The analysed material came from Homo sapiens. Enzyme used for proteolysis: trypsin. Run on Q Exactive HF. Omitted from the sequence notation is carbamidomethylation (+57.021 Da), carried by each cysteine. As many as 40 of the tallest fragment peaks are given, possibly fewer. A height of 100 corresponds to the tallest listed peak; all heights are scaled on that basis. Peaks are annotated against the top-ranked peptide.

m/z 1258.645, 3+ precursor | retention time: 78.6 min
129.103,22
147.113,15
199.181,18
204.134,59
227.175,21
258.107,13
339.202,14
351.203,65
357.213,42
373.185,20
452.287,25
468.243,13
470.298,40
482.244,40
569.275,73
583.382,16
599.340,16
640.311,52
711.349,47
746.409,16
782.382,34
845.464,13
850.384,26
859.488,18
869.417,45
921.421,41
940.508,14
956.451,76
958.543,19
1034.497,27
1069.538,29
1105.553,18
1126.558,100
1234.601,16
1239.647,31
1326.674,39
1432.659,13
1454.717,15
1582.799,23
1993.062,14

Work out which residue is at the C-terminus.
Residue: lysine (K).

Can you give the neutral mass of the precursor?
Mass (neutral) 3772.913 Da, computed as (m/z − 1.00728) × 3.

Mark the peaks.
129.10: y1-H2O, 147.11: y1, 199.18: a2, 204.13: y2, 227.18: b2, 258.11: int AEG, 351.20: y3, 357.21: int LTAA, 452.29: b5-H2O, 470.30: b5, 482.24: y4, 569.28: y5, 583.38: b6, 640.31: y6, 711.35: y7, 782.38: y8, 859.49: b8, 869.42: y9, 956.45: y10, 1069.54: y11, 1126.56: y12, 1239.65: y13, 1326.67: y14, 1454.72: y15, 1582.80: y17

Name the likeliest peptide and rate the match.
ILTAALEFVPAHGWTAEAIAEGAQSLGLSSAAASMFGK - confident, 99%

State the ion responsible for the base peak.
mz=1126.558; ion=y12; description=the last 12 residues (GLSSAAASMFGK), charge 1+

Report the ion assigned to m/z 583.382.
At m/z 583.382: b6, corresponding to the first 6 residues (ILTAAL), charge 1+.